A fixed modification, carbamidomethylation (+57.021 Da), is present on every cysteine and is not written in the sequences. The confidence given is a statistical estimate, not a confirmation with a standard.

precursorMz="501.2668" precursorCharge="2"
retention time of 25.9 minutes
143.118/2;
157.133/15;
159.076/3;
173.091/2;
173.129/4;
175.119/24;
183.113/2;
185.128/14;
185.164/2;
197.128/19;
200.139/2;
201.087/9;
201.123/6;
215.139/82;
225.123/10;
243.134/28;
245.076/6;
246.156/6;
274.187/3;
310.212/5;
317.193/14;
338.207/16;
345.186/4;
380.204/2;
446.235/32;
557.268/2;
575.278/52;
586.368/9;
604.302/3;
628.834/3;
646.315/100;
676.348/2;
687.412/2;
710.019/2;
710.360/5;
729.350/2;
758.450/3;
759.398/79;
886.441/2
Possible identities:
1) EILAEEAAR: very high, 99%
Modifications: none | Precursor error: +0.1 ppm | Share of listed intensity explained: 85% | Bonds covered: 7 of 8 | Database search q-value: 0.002 | Order taken from the database: E1-I2
Fragment matches:
143.118/2 (?);
157.133/15 (int(LA-CO));
159.076/3 (?);
173.091/2 (int(AE-CO));
173.129/4 (?);
175.119/24 (y1);
183.113/2 (?);
185.128/14 (int(LA));
185.164/2 (?);
197.128/19 (?);
200.139/2 (?);
201.087/9 (int(AE));
201.123/6 (?);
215.139/82 (a2);
225.123/10 (b2-H2O);
243.134/28 (b2);
245.076/6 (?);
246.156/6 (y2);
274.187/3 (?);
310.212/5 (?);
317.193/14 (y3);
338.207/16 (b3-H2O);
345.186/4 (?);
380.204/2 (y7 2+);
446.235/32 (y4);
557.268/2 (y5-H2O);
575.278/52 (y5);
586.368/9 (?);
604.302/3 (?);
628.834/3 (?);
646.315/100 (y6);
676.348/2 (?);
687.412/2 (?);
710.019/2 (?);
710.360/5 (?);
729.350/2 (?);
758.450/3 (?);
759.398/79 (y7);
886.441/2 (?)

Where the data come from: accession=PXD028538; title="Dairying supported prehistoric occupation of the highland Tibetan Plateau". Conditions of this sample: extract: SP3 protein extraction, tryptic peptides. Digestion: trypsin. The experiment used Q Exactive as its mass spectrometer.